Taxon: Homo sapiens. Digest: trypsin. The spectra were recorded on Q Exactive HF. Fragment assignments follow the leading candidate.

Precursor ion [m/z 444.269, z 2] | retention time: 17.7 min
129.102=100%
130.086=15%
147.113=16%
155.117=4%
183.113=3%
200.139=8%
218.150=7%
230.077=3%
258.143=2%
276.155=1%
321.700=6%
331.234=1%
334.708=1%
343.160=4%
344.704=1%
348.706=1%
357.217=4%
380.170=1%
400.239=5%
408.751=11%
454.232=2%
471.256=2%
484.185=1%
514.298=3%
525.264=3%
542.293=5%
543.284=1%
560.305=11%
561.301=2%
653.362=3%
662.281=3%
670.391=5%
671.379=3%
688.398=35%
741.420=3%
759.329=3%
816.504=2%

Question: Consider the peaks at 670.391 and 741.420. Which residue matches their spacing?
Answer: With a residue mass of 71.037, alanine (A) matches the gap of 71.029.

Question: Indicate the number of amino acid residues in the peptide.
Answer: A total of 8 residues.

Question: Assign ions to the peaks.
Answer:
129.102,y1-H2O
130.086,y1-NH3
147.113,y1
183.113,b2-NH3
200.139,b2
218.150,y2
230.077,internal DN
331.234,y3
343.160,internal DNL
344.704,y6 2+
400.239,y7-NH3 2+
408.751,y7 2+
471.256,internal KDNL
542.293,y5-H2O
543.284,y5-NH3
560.305,y5
653.362,b6-NH3
670.391,b6
671.379,y6-NH3
688.398,y6
741.420,b7
816.504,y7

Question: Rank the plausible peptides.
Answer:
* AKKDNLAK 0.99

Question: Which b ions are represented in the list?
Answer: b2, b6 and b7.

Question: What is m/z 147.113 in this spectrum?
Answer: The peak at m/z 147.113 is assigned to y1, which represents the last residue (K), charge 1+.

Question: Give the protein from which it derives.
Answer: Ras-related protein Rab-35 (RAB35, Q15286), residues 171 to 178.